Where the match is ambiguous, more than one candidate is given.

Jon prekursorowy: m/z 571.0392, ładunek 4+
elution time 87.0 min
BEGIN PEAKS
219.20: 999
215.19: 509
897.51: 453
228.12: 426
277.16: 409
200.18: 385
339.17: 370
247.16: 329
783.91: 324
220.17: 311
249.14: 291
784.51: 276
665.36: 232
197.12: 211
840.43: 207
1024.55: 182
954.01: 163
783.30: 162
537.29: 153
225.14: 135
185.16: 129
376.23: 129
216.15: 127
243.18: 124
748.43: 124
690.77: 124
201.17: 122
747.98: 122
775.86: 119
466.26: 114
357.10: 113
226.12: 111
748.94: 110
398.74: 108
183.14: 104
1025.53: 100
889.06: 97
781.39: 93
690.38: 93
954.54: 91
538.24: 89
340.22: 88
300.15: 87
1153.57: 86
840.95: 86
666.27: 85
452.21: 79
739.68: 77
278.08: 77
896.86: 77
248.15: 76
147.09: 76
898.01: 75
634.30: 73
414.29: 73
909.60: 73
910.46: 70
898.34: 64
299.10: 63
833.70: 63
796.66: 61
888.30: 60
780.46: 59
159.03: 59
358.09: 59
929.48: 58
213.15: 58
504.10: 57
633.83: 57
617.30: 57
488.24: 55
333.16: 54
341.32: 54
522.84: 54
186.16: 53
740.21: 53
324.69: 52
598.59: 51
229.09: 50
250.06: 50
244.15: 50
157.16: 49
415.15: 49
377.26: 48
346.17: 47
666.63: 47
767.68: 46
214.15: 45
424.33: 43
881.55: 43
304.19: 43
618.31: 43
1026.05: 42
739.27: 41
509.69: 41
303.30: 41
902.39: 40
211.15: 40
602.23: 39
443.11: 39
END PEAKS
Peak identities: y1 (147.09) | a2 (219.20) | b2 (247.16) | y2 (303.30) | b3 (376.23) | y3 (466.26) | y4 (537.29) | y10^2 (633.83) | y5 (665.36) | y5 M+1 (666.27) | y11^2 (690.77) | y12^2 (747.98) | y6 (780.46) | y13^2 (783.30) | b8 (902.39) | y7 (909.60) | y8 (1024.55) | y8 M+1 (1025.53)
Suggested sequence: VFEINLADLNKDEDQAYRK
Probability correct: 99%
Monoisotopic mass: 2280.1386 Da
Precursor mass error: -4.8 ppm
Explained intensity: 25%
Bonds covered: 14 of 18
Order not shown by the fragments: V1-F2, I4-L6, N10-K11

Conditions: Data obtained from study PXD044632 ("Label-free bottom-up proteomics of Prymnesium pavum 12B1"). Sample source (organism): Prymnesium parvum. Experimental condition: strain: 12B1; material: lyophilized cell pellet; extract: tryptic peptides (urea/SDS lysate). The digesting enzyme was trypsin. Note that the data were acquired on Orbitrap Fusion with HCD fragmentation. The fragment scans are low resolution (about ±0.5 m/z).